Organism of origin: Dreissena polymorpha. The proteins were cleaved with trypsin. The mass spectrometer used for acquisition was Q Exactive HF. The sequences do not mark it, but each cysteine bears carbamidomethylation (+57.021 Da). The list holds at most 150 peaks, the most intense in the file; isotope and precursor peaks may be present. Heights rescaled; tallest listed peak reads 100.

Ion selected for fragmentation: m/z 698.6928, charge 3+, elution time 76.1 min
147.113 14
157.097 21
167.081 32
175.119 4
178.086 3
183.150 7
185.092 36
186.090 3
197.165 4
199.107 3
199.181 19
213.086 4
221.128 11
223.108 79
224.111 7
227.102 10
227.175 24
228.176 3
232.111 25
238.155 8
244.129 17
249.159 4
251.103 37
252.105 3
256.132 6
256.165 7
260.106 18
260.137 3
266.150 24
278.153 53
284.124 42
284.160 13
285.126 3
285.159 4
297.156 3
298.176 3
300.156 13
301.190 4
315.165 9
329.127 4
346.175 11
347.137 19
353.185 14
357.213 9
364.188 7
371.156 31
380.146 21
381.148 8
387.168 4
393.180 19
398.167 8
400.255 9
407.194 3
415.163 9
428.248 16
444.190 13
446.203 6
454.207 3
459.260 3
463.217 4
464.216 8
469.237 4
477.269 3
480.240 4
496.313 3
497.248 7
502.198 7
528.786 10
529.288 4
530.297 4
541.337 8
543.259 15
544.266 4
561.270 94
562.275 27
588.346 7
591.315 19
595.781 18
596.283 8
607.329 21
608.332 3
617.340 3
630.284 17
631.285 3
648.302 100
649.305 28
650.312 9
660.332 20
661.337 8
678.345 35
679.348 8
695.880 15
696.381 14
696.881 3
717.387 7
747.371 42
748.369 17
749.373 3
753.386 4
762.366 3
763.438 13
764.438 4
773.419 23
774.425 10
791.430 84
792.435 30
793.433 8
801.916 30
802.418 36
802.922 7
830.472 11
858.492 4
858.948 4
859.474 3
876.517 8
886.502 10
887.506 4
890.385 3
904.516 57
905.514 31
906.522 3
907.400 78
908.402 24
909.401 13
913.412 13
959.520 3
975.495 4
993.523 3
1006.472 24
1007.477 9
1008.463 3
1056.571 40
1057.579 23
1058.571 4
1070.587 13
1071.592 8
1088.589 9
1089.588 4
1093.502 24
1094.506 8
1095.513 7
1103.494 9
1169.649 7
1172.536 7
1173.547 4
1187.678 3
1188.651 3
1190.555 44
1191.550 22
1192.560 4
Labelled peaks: y1+ (147.113), internal-PS-CO (157.097), internal-PS-H2O (167.081), internal-PS (185.092), internal-IL-CO (199.181), internal-YS-CO (223.108), internal-YS-CO 13C (224.111), b2-NH3+ (227.102), internal-IL (227.175), internal-VC-CO (232.111), b2+ (244.129), internal-YS (251.103), internal-YS 13C (252.105), internal-VC (260.106), internal-PSV-H2O (266.150), y2+ (278.153), internal-PAD (284.124), internal-PSV (284.160), internal-PAD 13C (285.126), b3-H2O+ (297.156), internal-LPS (298.176), internal-DAI (300.156), b3+ (315.165), internal-SVC-H2O (329.127), internal-IYS-H2O (346.175), internal-SVC (347.137), internal-IYS (364.188), internal-SPAD (371.156), y3+ (393.180), a4+ (400.255), internal-PADM (415.163), b4+ (428.248), internal-PSVC (444.190), y4-H2O+ (446.203), y8++ (454.207), internal-DAIY (463.217), y4+ (464.216), internal-IYSI (477.269), y5-H2O+ (543.259), y5-H2O+ 13C (544.266), y5+ (561.270), y5+ 13C (562.275), b5+ (591.315), y11++ (595.781), y11++ 13C (596.283), y6+ (648.302), y6+ 13C (649.305), y6+ 13C2 (650.312), b6-H2O+ (660.332), b6-H2O+ 13C (661.337), b6+ (678.345), b6+ 13C (679.348), y7+ (747.371), y7+ 13C (748.369), y7+ 13C2 (749.373), a7+ (763.438), a7+ 13C (764.438), b7-H2O+ (773.419), b7-H2O+ 13C (774.425), b7+ (791.430), b7+ 13C (792.435), b7+ 13C2 (793.433), a8+ (876.517), b8-H2O+ (886.502), b8-H2O+ 13C (887.506), b8+ (904.516), b8+ 13C (905.514), b8+ 13C2 (906.522), y8+ (907.400), y8+ 13C (908.402), y8+ 13C2 (909.401), y9+ (1006.472), y9+ 13C (1007.477), b10-H2O+ (1070.587), b10-H2O+ 13C (1071.592), b10+ (1088.589), b10+ 13C (1089.588), y10+ (1093.502), y10+ 13C (1094.506), y10+ 13C2 (1095.513), b11-H2O+ (1169.649), y11-H2O+ (1172.536), y11-H2O+ 13C (1173.547), b11+ (1187.678), y11+ (1190.555), y11+ 13C (1191.550), y11+ 13C2 (1192.560)
Candidates:
#1 KDAIYSILPSVCVSPADMK, 99%
Chemical formula: C92H152N22O29S2; Mass error: +1.4 ppm; Bonds covered: 17 of 18; Protein's organism: Dreissena polymorpha; Observed mass: 2093.057 Da